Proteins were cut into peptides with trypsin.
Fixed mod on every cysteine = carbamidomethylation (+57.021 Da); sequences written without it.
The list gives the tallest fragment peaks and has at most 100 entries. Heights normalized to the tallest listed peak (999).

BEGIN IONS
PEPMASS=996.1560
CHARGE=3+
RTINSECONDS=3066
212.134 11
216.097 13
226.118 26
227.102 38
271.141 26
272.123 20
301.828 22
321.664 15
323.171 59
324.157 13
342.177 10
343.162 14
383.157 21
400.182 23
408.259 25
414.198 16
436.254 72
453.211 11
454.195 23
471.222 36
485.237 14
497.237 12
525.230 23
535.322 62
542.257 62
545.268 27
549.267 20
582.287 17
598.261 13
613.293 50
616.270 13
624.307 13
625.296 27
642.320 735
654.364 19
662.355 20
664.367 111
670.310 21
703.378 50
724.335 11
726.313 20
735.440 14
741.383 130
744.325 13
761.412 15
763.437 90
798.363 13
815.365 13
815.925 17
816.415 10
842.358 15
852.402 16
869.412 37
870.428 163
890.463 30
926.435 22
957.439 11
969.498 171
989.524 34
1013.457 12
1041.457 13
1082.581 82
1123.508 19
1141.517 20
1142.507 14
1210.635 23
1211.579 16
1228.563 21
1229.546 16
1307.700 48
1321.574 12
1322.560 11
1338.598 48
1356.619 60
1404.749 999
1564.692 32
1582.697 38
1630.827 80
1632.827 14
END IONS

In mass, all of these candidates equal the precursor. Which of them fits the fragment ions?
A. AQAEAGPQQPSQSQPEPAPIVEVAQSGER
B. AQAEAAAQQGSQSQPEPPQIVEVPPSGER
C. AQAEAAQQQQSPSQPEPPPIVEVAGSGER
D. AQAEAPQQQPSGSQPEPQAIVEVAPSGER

The answer is B.

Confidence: secure
Fragment annotation: 545.268 [y5] | 642.320 [y6] | 321.664 [y6++] | 741.383 [y7] | 870.428 [y8] | 969.498 [y9] | 1082.581 [y10] | 1210.635 [y11] | 1307.700 [y12] | 1404.749 [y13] | 1630.827 [y15] | 815.925 [y15++] | 271.141 [b3] | 400.182 [b4] | 471.222 [b5] | 542.257 [b6] | 613.293 [b7] | 869.412 [b9] | 926.435 [b10] | 1013.457 [b11] | 1141.517 [b12] | 1228.563 [b13] | 1356.619 [b14] | 1582.697 [b16] | 216.097 [y4-NH3++] | 624.307 [y6-H2O] | 625.296 [y6-NH3] | 383.157 [b4-NH3] | 453.211 [b5-H2O] | 454.195 [b5-NH3] | 525.230 [b6-NH3] | 724.335 [b8-NH3] | 1123.508 [b12-H2O] | 1338.598 [b14-H2O] | 1564.692 [b16-H2O] | 226.118 [internal-QP] | 227.102 [internal-PE] | 272.123 [internal-AEA] | 323.171 [internal-PPQ] | 324.157 [internal-PEP] | 342.177 [internal-AAAQ] | 343.162 [internal-AEAA] | 436.254 [internal-PPQI] | 535.322 [internal-PPQIV] | 549.267 [internal-PEPPQ] | 664.367 [internal-PPQIVE]